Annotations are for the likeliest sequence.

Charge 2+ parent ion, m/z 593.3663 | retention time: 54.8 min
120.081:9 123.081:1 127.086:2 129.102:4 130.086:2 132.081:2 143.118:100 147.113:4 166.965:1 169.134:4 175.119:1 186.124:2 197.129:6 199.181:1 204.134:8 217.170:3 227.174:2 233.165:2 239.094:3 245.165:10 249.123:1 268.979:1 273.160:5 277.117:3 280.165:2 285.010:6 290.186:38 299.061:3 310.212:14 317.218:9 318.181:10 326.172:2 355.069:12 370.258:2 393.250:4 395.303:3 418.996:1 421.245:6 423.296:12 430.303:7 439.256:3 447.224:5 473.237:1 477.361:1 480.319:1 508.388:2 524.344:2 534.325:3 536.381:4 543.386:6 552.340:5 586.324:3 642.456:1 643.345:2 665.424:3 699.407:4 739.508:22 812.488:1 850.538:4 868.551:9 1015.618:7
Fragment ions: 147.113 y1 +K, 204.134 y2 +G, 317.218 y3 +L, 430.303 y4 +L, 543.386 y5 +L, 642.456 y6 +V, 739.508 y7 +P, 370.258 y7^2, 868.551 y8 +E, 1015.618 y9 +F, 318.181 b2 +(+57.02)-IF, 447.224 b3 +E, 643.345 b5 +PV, 129.102 y1-H2O, 130.086 y1-NH3, 186.124 y2-H2O, 850.538 y8-H2O, 143.118 a1, 290.186 a2, 169.134 int PV-CO, 197.129 int PV, 199.181 int LL-CO, 227.174 int LL, 249.123 int FE-CO, 277.117 int FE, 310.212 int PVL, 326.172 int EPV, 423.296 int PVLL, 439.256 int EPVL, 473.237 int FEPV, 536.381 int PVLLL, 120.081 imm F
Proposed sequence: (+57.02)-IFEPVLLLGK
Match confidence: good, 90%
Could also be: n/a
PTMs: carbamidomethylation on the N-terminus
Molecular formula: C58H96N12O14
Calculated mass: 1184.7169 Da
Precursor mass error: +1.0 ppm
Share of listed intensity explained: 77%
Backbone bonds with an ion: 9 of 9
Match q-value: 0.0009
Measured neutral mass: 1184.718 Da
Stretches of unproven order: none

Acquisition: The biological material was derived from Arabidopsis thaliana. Biotin-RNA bound to streptavidin beads, pull-down from 7-day-old seedling lysate, elution by boiling in SDS loading buffer, SDS-PAGE, LC-MS/MS (Q Exactive HF-X), spectral counting. The protease here was trypsin. Instrument used: Q Exactive HF-X.